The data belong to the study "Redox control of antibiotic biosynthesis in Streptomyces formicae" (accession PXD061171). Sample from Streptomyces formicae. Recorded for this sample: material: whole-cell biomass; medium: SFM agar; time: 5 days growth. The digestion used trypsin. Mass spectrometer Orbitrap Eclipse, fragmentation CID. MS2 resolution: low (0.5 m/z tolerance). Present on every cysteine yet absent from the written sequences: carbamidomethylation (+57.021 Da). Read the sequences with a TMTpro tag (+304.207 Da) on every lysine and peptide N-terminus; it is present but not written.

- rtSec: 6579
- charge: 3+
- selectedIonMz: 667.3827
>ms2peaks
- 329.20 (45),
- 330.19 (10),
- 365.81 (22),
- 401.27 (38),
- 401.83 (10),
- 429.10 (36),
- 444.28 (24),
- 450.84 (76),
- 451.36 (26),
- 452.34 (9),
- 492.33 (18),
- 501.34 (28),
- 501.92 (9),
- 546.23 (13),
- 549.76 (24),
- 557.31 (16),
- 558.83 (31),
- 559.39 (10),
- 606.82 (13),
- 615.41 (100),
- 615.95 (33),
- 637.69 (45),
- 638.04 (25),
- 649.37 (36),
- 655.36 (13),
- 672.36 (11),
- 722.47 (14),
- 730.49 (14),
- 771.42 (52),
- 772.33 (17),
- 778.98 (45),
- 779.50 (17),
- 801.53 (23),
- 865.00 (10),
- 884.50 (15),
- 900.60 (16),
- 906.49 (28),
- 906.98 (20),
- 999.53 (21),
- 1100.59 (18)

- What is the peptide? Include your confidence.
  {"GLLAAAVTDIVDLDGPR": 0.99}

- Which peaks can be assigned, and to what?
  y3: 329.20
y4: 444.28
y5: 557.31
y6: 672.36
y7: 771.42
y8: 884.50
y9: 999.53
y10: 1100.59
b5: 730.49
b6: 801.53
b6^2+: 401.27
b7: 900.60
b7^2+: 450.84
b8^2+: 501.34
b9^2+: 558.83
b10^2+: 615.41
b12^2+: 722.47
b13^2+: 778.98
b15^2+: 865.00
y6-17: 655.36
y7 13C: 772.33

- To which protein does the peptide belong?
  ATPase component of ABC transporter (KY5_0005c, A0A291QNM4), residues 248 to 264.

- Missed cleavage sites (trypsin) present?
  Zero.

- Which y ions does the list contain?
  y3, y4, y5, y6, y7, y8, y9 and y10.

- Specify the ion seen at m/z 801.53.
  It is b6 at m/z 801.53: the first 6 residues (GLLAAA), charge 1+.